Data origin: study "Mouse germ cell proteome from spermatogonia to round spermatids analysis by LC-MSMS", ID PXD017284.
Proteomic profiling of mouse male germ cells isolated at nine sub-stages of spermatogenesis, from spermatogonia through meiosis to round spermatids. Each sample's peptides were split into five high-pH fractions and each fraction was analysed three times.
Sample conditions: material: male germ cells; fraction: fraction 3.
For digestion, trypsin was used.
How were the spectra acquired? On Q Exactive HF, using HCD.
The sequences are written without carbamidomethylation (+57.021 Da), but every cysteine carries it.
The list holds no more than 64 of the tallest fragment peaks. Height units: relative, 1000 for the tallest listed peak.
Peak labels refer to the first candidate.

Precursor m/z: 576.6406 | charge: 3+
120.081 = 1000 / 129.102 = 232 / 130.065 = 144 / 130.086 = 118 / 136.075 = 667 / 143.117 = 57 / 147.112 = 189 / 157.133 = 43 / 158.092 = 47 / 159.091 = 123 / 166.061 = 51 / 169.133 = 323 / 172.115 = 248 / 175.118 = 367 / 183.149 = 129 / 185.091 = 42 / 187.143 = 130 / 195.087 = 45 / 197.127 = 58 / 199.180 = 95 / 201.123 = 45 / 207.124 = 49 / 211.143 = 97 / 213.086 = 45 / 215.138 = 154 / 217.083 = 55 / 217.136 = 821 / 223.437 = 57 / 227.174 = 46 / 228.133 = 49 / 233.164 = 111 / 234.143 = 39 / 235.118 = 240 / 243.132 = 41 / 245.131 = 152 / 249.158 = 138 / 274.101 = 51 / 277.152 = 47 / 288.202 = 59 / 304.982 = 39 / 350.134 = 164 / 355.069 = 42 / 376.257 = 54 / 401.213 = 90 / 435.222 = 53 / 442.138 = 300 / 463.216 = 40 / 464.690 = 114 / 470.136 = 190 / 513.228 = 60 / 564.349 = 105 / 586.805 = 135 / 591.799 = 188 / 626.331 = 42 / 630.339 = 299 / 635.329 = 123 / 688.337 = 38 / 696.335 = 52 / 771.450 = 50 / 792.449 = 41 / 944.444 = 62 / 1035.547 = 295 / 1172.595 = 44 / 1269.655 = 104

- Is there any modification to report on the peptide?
  Modifications to report: none.

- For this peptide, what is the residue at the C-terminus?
  That is arginine (R).

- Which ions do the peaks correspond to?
  a2 = 217.136, immonium Y = 136.075, y1 = 175.118, y9 = 1035.547, b2 = 245.131, y10(2+) = 586.805, y11(2+) = 635.329, y4 = 564.349, y11 = 1269.655, y2 = 288.202, y1-NH3 = 158.092, y10 = 1172.595, y11-H2O(2+) = 626.331, y6 = 792.449

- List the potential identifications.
  MLTLPHGADEVYILR (0.99)

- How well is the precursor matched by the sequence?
  Error in ppm: -4.4 (calculated m/z 576.6432).

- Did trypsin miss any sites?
  No site was missed.